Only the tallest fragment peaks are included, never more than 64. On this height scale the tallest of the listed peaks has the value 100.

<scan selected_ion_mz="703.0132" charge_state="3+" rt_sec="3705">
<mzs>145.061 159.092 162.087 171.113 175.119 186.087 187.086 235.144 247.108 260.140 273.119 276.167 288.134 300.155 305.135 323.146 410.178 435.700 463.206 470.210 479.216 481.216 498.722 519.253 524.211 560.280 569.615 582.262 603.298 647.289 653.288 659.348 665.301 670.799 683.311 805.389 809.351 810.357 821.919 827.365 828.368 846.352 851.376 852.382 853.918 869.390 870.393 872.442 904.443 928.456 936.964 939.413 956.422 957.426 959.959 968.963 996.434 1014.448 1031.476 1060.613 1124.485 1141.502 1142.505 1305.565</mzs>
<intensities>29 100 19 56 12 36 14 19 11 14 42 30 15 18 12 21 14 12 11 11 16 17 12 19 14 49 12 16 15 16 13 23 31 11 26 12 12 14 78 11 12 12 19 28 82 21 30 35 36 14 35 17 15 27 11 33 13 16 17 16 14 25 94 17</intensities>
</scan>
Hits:
1. GLETPLRPPVHEM[+15.9949]DNETR [confident]
PTMs: oxidation on M13
Chemical formula: C88H143N27O31S
Theoretical neutral mass: 2106.0164 Da
Precursor error: +0.6 ppm
Share of listed intensity explained: 36%
Bond coverage: 9 of 17
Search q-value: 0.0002
Stretches of unproven order: G1-L2, L6-R7, P8-V10, H11-D14, N15-E16
Peaks accounted for: y14^2+ = 853.918, y14-64^2+ = 821.919, b2 = 171.113, int. PPVHE = 560.280, y15^2+ = 904.443, y15-64^2+ = 872.442, y16-64^2+ = 936.964, y16^2+ = 968.963, y2 = 276.167, y4 = 519.253, b3 = 300.155, b10 = 1060.613, y15^3+ = 603.298, y8^2+ = 524.211, y1 = 175.119, y13^2+ = 805.389, y11^2+ = 670.799, y16-18^2+ = 959.959

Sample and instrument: Proteolysis: trypsin. Acquisition: HCD on Q Exactive HF.